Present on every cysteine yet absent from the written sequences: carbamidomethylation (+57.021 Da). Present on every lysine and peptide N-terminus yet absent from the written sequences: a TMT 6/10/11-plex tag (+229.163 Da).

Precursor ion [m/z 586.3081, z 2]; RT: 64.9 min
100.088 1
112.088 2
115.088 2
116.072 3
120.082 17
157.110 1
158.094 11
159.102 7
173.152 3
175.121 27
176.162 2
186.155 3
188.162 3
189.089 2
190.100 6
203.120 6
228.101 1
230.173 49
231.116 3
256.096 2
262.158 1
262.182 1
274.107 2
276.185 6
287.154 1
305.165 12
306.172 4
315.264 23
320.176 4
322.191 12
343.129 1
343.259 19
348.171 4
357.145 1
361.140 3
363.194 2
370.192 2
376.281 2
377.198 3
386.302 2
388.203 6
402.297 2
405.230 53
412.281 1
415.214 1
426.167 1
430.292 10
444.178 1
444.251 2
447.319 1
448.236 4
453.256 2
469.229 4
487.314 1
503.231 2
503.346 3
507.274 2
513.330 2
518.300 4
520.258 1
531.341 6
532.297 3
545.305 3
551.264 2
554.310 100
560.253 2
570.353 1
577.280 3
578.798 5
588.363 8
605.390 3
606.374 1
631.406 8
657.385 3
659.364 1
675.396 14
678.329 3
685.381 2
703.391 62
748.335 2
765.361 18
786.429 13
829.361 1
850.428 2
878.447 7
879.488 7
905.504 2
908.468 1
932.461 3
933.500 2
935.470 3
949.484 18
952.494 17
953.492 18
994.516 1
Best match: ISTGDM[Oxidation]FR, confident
PTMs: oxidation on M6 | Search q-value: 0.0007 | Source protein: Adenylate kinase (adk, B8G1Y7) | Protein positions: 29-36 | Residues the ladder does not order: none
Annotation: p-CH4SO++ = 554.310 | b5+ = 703.391 | y3-CH4SO+ = 405.230 | cleaved tag = 230.173 | y1+ = 175.121 | a1+ = 315.264 | b1+ = 343.259 | y7-CH4SO+ = 765.361 | Imm-F = 120.082 | a5+ = 675.396 | b6-CH4SO+ = 786.429 | y2-NH3+ = 305.165 | y2+ = 322.191 | y1-NH3+ = 158.094 | b2+ = 430.292 | b4+ = 588.363 | b3+ = 531.341 | y3+ = 469.229 | y6-CH4SO+ = 678.329 | a3+ = 503.346 | internal STGD = 361.140 | y5-CH4SO+ = 577.280 | Imm-R-NH3 = 112.088 | internal TGD = 274.107 | internal TGD-H2O = 256.096 | a2+ = 402.297 | b3-H2O+ = 513.330 | b6+ = 850.428 | b7-CH4SO+ = 933.500 | b5-H2O+ = 685.381 | y7+ = 829.361 | y4-CH4SO+ = 520.258 | y1-H2O+ = 157.110 | b2-H2O+ = 412.281 | b4-H2O+ = 570.353

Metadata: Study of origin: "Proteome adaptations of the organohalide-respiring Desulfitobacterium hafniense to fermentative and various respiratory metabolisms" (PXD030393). The sample material stems from Desulfitobacterium hafniense DCB-2. Sample details: strain: DCB-2; material: cells; extract: OFF-Gel peptide fraction; fraction: 07. The peptides come from proteins digested with trypsin. Fragmentation by HCD; spectra measured on Orbitrap Fusion Lumos.